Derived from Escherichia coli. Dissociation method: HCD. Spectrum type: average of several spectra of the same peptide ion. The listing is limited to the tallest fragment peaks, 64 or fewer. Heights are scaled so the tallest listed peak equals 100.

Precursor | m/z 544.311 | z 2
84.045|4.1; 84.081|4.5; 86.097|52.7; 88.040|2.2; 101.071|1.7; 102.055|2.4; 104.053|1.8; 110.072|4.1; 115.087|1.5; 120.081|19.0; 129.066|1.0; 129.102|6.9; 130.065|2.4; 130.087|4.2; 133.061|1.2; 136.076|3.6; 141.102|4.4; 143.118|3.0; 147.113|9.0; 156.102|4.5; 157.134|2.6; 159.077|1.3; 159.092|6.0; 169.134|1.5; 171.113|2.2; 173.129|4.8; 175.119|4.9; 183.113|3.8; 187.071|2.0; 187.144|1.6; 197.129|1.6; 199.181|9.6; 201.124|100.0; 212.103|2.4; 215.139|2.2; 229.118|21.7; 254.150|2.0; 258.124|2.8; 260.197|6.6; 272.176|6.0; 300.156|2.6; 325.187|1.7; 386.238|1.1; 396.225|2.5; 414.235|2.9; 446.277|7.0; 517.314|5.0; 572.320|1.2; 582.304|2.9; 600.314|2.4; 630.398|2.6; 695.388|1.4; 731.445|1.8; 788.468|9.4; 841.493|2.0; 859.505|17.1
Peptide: DIAGTLAWLK (99%)
Elemental formula: C51H82N12O14; Intensity explained: 71%; Backbone bonds with an ion: 8 of 9; Source protein: Dihydrofolate synthase/folylpolyglutamate synthase (folC, P08192); Position in protein: 337-346; Order taken from the database: D1-I2
Matched peaks:
84.08 imm(K-NH3)
86.10 imm(L/I)
88.04 a1
101.07 int AG-CO
129.07 int AG
129.10 y1-H2O
130.09 y1-NH3
147.11 y1
159.08 int GT
159.09 imm(W)
187.14 int TL-CO
197.13 int TL-H2O
201.12 a2
215.14 int TL
229.12 b2
258.12 int AW
260.20 y2
300.16 b3
446.28 y3
517.31 y4
630.40 y5
731.45 y6
788.47 y7
841.49 y8-H2O
859.51 y8